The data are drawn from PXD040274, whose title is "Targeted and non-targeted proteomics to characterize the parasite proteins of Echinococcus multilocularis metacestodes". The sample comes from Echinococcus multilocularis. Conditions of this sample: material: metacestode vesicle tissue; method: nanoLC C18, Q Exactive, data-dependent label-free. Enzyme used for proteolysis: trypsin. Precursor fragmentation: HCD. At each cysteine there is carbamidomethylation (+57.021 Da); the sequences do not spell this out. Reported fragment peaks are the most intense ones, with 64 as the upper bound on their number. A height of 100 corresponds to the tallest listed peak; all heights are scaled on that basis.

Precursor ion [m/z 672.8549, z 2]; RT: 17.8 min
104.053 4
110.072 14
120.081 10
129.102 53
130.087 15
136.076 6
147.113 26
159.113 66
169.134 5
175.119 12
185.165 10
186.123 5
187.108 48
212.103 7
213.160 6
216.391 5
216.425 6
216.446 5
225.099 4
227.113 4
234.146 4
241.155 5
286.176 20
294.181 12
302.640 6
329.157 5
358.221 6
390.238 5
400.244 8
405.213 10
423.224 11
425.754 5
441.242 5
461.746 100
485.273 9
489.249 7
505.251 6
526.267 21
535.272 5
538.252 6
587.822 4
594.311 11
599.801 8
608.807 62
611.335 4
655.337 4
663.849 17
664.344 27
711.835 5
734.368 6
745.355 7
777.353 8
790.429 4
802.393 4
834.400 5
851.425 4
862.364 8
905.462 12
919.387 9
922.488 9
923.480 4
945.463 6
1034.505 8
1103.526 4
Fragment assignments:
b_8(2+) 461.75
y_1-H2O 129.10
prec-NH3(2+) 664.34
y_1 147.11
b_9(2+) 526.27
prec-H2O(2+) 663.85
y_1-NH3 130.09
y_2 294.18
b_8-NH3 905.46
y_3 423.22
b_5-NH3 594.31
Imm-F 120.08
y_3-H2O 405.21
b_8 922.49
b_3 400.24
b_9-NH3 1034.51
b_10(2+) 599.80
int(PN) 212.10
y_6 734.37
y_4 538.25
y_8 945.46
b_5 611.34
b_2-NH3 227.11
b_7-NH3 790.43
Best match: SRRPNPVDEFK
Conf.: secure, 99%
Formula: C58H93N19O18 | Share of listed intensity explained: 49% | Backbone bonds with an ion: 6 of 10 | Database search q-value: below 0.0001 | Neutral mass: 1343.695 Da | Order not shown by the fragments: S1-R3, P4-N5, P6-V7